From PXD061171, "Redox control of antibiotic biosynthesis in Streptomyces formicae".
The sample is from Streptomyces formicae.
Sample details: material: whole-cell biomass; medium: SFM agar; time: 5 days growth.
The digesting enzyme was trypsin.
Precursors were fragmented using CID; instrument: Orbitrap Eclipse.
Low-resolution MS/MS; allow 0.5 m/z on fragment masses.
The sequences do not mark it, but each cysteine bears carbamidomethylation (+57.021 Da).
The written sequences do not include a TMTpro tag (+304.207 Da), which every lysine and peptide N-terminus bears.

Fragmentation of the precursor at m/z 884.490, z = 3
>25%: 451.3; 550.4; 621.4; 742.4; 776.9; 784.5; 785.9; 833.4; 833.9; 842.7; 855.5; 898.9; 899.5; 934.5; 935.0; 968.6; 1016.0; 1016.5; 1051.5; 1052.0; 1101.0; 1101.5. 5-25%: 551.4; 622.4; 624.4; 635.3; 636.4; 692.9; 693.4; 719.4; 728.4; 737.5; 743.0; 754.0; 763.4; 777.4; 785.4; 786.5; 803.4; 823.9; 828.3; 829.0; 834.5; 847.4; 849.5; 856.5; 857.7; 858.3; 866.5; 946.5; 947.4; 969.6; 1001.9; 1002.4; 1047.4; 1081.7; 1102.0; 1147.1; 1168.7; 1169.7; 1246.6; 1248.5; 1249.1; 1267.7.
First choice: DALDQVGHEDVSILAYAVK
ID confidence: confident, 99%
Calculated mass: 2650.4463 Da
Share of listed intensity explained: 64%
Bond coverage: 13 of 18
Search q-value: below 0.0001
Order not fixed by the main ion series: D1-D4, G7-E9
Peak annotations:
934.5 → b15++
1052.0 → b17++
784.5 → y4
833.4 → b13-H2O++
550.4 → y2
855.5 → y5
451.3 → y1
621.4 → y3
1016.0 → b16++
1101.0 → b18++
742.4 → b11++
898.9 → b14++
842.7 → b13++
968.6 → y6
776.9 → b12-H2O++
785.9 → b12++
692.9 → b10++
1168.7 → y8
856.5 → y5 iso1
785.4 → y4 iso1
969.6 → y6 iso1
719.4 → b4
946.5 → b6
1081.7 → y7
635.3 → b9++
551.4 → y2 iso1
622.4 → y3 iso1
847.4 → b5
1169.7 → y8 iso1
947.4 → b6 iso1
1267.7 → y9